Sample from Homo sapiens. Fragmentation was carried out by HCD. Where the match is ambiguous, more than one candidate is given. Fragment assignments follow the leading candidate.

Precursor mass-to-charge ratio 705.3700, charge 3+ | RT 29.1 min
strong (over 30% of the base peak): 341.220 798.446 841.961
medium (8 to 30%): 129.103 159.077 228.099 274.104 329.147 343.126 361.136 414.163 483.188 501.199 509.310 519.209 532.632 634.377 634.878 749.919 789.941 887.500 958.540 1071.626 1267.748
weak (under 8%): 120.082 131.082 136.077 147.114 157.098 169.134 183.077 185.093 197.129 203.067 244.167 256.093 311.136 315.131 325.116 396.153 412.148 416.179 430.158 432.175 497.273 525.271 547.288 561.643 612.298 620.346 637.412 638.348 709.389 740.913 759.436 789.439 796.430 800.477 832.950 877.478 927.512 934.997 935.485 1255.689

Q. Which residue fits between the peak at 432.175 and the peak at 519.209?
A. The spacing comes out at 87.034. That corresponds to serine (S), residue mass 87.032.

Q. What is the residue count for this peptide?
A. 22 residues.

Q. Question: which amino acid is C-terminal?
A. Lysine, K.

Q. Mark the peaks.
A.
y1	147.11
y2	244.17
y3	341.22
y5	509.31
y6	637.41
y7	800.48
y8	887.50
y9	958.54
y10	1071.63
y12	1267.75
y12++	634.38
y15++	749.92
y16++	798.45
y17++	841.96
y18++	877.48
y19++	935.00
b2	159.08
b4	361.14
b5	432.18
b6	519.21
y1-H2O	129.10
y15-H2O++	740.91
y16-H2O++	789.44
y16-NH3++	789.94
y17-H2O++	832.95
b3-H2O	228.10
b4-H2O	343.13
b5-H2O	414.16
b6-H2O	501.20
a2	131.08
int. SP-CO	157.10
int. PV-CO	169.13
int. SP	185.09
int. PV	197.13
int. SD	203.07
int. SDA-H2O	256.09
int. SDA	274.10
int. SPSG	329.15
int. PSGSPV	525.27
Imm-Y	136.08
y12++ isotope	634.88

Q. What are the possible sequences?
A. GTSDASPSGSPVLASYKPAPPK (probable)